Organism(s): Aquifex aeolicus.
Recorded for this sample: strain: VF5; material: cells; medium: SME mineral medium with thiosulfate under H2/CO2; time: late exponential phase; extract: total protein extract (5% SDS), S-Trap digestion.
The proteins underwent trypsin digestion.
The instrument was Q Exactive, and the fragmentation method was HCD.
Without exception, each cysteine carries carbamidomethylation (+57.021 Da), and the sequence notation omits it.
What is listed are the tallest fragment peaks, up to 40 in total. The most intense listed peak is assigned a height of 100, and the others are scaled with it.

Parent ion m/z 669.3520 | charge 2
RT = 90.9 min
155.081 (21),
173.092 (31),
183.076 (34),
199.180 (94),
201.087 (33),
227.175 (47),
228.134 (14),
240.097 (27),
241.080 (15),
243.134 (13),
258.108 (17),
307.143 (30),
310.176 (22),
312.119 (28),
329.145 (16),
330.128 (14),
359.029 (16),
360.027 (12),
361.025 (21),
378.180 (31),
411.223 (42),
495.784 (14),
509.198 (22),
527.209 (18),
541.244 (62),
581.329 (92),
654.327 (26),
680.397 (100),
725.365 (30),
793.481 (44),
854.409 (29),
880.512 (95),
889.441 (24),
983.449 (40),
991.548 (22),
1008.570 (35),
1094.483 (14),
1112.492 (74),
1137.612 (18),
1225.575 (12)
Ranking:
  EAEQSIVGLTYK, probability 0.99
Mods: none; Chemical formula: C59H96N14O21; Theoretical neutral mass: 1336.6874 Da; Error: +1.5 ppm; Share of listed intensity explained: 52%; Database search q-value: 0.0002; Source protein: Rhodanese domain-containing protein (aq_1599, O67534); Position in protein: 74-85; Taxon: Aquifex aeolicus; Order not fixed by the main ion series: E1-A2, G8-L9, Y11-K12
Assignments:
  173.09 a_2
  183.08 b_2-H2O
  201.09 b_2
  240.10 EQ-H2O internal
  258.11 EQ internal
  310.18 y_2
  312.12 b_3-H2O
  329.15 AEQ internal
  330.13 b_3
  411.22 y_3
  495.78 y_9-H2O++
  527.21 b_5-H2O
  581.33 y_5
  680.40 y_6
  793.48 y_7
  880.51 y_8
  991.55 y_9-NH3
  1008.57 y_9
  1137.61 y_10